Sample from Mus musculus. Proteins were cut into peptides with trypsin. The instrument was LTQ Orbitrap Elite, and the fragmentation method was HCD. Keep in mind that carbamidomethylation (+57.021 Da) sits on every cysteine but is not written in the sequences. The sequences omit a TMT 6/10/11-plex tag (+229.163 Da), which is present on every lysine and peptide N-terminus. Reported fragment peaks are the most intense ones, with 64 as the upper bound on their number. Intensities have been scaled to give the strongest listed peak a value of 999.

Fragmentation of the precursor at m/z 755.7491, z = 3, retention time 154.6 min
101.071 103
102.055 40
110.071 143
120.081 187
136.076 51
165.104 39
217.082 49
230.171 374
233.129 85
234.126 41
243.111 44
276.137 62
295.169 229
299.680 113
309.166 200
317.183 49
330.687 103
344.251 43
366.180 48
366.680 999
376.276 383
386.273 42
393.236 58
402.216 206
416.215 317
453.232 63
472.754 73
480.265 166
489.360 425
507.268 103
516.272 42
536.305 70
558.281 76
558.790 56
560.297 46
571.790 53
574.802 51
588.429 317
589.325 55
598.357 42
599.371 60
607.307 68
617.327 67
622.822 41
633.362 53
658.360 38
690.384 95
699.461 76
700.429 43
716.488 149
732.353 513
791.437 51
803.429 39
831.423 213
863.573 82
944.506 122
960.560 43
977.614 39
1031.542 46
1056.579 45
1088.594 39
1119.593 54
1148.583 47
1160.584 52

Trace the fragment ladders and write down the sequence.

The precursor, m/z 755.7491 with charge state 3+, has neutral mass 2264.225 Da.

y ladder, read from the C-terminal end, beginning with water plus a proton (19.018):
y1 376.276: +357.258 = K(+229.16)
y2 489.360: +113.084 = L/I
y3 588.429: +99.069 = V
y4 716.488: +128.059 = Q
Intact peptide (MH+) less the final y ion: 1548.74 = a gap that this step does not resolve

b ions: N-terminus first, starting mass one proton (1.007):
b1 393.236: +392.229 = Y with the terminal +229.16
b2 480.265: +87.029 = S
b3 617.327: +137.062 = H
b4 732.353: +115.026 = D
b5 831.423: +99.070 = V
b6 944.506: +113.083 = L/I
b7 1031.542: +87.036 = S
b8 1160.584: +129.042 = E

From b 1160.584, y 716.488 and the neutral mass: 389.17 = a gap that this step does not resolve

Sequence with mass gaps: YSHDVLSE<389.17>QVLK. L = Leu or Ile.

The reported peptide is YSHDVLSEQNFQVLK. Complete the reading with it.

389.17: QNF, 389.170 by calculation
Total: 2264.221 Da calculated, 2264.225 Da from the precursor.

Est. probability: 99%
Ion assignments: 366.680 b4++; 732.353 b4; 489.360 y2; 376.276 y1; 230.171 whole tag; 416.215 b5++; 588.429 y3; 831.423 b5; 309.166 b3++; 120.081 immonium F; 480.265 b2; 716.488 y4; 110.071 immonium H; 944.506 b6; 507.268 b7-H2O++; 101.071 immonium Q; 699.461 y4-NH3; 472.754 b6++; 617.327 b3; 276.137 int FQ; 393.236 b1; 589.325 a3; 571.790 b8-H2O++; 1160.584 b8; 136.076 immonium Y; 217.082 int SE; 1031.542 b7; 243.111 int QN; 516.272 b7++; 102.055 immonium E; 803.429 a5